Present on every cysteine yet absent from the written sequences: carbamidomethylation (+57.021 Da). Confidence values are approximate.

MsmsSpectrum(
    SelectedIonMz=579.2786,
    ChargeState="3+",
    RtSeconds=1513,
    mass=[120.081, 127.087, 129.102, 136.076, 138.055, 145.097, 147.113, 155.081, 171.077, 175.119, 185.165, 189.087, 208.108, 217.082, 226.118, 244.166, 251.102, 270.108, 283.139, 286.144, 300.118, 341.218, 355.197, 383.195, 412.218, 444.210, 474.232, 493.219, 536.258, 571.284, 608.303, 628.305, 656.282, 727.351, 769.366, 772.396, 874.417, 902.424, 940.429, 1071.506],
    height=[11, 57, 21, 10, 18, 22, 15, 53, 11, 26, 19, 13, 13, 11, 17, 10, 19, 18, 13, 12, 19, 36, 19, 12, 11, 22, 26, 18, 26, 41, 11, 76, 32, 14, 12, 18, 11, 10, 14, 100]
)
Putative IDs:
#1 QNKAEGLGM(ox)VTEEGTR (confidence 0.60)
#2 other (confidence 0.40)
Neutral mass: 1734.814 Da
Peak labels: 628.305 -> b(6); 571.284 -> b(5); 175.119 -> y(1); 286.144 -> b(5)^2

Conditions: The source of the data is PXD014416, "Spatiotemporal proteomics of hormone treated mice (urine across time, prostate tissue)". The sample was obtained from Mus musculus. Urine: 3 kDa filter, urea in-solution trypsin digestion, C18 desalting. Prostate: SDS/deoxycholate homogenization, 30 kDa filter-aided trypsin digestion, SCX and C18 cleanup. NanoLC C18, Q Exactive HF, top-15 DDA HCD, label-free. The sample: material: prostate; treatment: untreated; time: 8 weeks. The enzyme used for digestion was trypsin. Spectra were acquired by HCD fragmentation.